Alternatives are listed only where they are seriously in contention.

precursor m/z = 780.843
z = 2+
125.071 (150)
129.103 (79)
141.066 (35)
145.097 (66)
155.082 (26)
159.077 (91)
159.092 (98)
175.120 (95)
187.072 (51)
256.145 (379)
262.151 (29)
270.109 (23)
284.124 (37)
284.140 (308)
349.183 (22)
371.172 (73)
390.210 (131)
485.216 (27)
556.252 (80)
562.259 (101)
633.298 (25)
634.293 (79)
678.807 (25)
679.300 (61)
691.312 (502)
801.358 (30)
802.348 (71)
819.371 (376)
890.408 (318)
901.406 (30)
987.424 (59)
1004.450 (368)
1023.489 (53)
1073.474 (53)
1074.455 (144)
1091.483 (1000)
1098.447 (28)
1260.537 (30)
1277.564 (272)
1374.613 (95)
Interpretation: DAPWSNAQGGNNSSR
Confidence: almost certain
Next best: n/a
Modifications: none
Calculated mass: 1559.6713 Da
Share of listed intensity explained: 86%
Bond coverage: 11 of 14
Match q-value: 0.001
Protein: K Homology domain-containing protein (A0A913Y9S7)
Organism: Exaiptasia diaphana
Neutral mass: 1559.671 Da
Peak annotations: 159.077 [a2+], 159.092 [W immonium], 175.120 [y1+], 187.072 [b2+], 256.145 [internal PW-CO], 262.151 [y2+], 284.124 [b3+], 284.140 [internal PW], 349.183 [y3+], 371.172 [internal PWS], 485.216 [internal PWSN], 556.252 [internal PWSNA], 634.293 [y6+], 678.807 [y13-H2O++], 679.300 [y13-NH3++], 691.312 [y7+], 801.358 [y8-H2O+], 802.348 [y8-NH3+], 819.371 [y8+], 890.408 [y9+], 987.424 [y10-NH3+], 1004.450 [y10+], 1073.474 [y11-H2O+], 1074.455 [y11-NH3+], 1091.483 [y11+], 1260.537 [y12-NH3+], 1277.564 [y12+], 1374.613 [y13+]

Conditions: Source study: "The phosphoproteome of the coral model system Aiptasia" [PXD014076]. Organism of origin: Exaiptasia diaphana. The sample: material: whole anemones; extract: TiO2 phosphopeptide enrichment after high pH fractionation. Proteolytic enzyme: trypsin. Note that fragments of known charge are reported as if singly charged.